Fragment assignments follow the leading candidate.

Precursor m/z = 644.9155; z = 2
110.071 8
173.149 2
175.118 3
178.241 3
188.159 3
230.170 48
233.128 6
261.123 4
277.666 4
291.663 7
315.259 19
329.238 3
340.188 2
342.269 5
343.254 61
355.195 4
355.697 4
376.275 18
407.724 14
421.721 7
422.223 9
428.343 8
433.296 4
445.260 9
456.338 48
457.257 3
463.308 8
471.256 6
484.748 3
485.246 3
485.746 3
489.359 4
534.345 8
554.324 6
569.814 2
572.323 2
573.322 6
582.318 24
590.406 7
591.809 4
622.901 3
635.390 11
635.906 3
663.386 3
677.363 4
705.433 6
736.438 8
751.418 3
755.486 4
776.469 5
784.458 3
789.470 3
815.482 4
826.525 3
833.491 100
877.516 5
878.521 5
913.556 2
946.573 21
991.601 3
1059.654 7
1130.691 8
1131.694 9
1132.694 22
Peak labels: {"whole tag": 230.170, "a1": 315.259, "b1": 343.254, "y1": 376.275, "a2": 428.343, "b2": 456.338, "y2": 463.308, "y3": 534.345, "y4": 635.390, "p-H2O 2+": 635.906, "y5": 736.438, "b5": 755.486, "y6-H2O": 815.482, "b6": 826.525, "y6": 833.491, "b7": 913.556, "y7": 946.573}
Best hit: (tmt)-IIPTTASK(tmt) - 0.99
Formula: C53[13C]8H107N11[15N]2O16 | Matched intensity: 59% | Observed mass: 1287.816 Da

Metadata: The sample was prepared from Felis catus. The sample: material: kidney medulla. Peptides were generated by digestion with trypsin. Source instrument: Orbitrap Fusion Lumos.